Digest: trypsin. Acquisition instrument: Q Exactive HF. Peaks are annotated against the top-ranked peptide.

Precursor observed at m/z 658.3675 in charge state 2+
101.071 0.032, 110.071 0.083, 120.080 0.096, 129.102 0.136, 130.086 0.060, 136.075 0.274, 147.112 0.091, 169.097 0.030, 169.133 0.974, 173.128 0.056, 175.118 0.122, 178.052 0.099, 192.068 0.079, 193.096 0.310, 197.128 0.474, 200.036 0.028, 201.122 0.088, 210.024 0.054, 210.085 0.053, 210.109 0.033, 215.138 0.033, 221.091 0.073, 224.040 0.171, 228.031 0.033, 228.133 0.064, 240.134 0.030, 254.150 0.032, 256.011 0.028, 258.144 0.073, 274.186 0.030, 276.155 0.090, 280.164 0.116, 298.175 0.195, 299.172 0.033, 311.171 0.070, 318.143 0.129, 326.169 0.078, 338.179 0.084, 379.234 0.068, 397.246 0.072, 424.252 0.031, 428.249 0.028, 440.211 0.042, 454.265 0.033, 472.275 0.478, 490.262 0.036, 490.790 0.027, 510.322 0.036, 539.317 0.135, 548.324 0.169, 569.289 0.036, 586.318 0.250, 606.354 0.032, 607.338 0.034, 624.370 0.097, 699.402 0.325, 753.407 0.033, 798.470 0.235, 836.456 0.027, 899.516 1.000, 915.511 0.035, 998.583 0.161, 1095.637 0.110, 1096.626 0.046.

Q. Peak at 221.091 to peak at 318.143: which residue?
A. The spacing comes out at 97.052. That corresponds to proline (P), residue mass 97.053.

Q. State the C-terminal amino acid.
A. K, lysine.

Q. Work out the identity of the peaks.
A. 899.516 -> y8, 169.133 -> internal-PV-CO, 472.275 -> y4, 197.128 -> internal-PV, 699.402 -> y6, 193.096 -> a2, 136.075 -> imm(Y), 586.318 -> y5, 798.470 -> y7, 298.175 -> internal-PVT, 548.324 -> y10++, 998.583 -> y9, 129.102 -> y1-H2O, 539.317 -> y10-H2O++, 318.143 -> b3, 280.164 -> internal-PVT-H2O, 1095.637 -> y10, 624.370 -> internal-PVTVIN, 147.112 -> y1, 276.155 -> y2, 201.122 -> internal-VT, 326.169 -> internal-PVE, 221.091 -> b2, 258.144 -> y2-H2O, 397.246 -> internal-PVTV, 311.171 -> internal-NPV, 228.133 -> internal-IN, 130.086 -> y1-NH3, 173.128 -> internal-VT-CO, 440.211 -> internal-NPVE, 569.289 -> y5-NH3, 454.265 -> y4-H2O, 424.252 -> internal-VINP, 428.249 -> internal-TVIN, 490.790 -> y9-H2O++

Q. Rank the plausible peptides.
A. GYPVTVINPVEK
Probability: 99%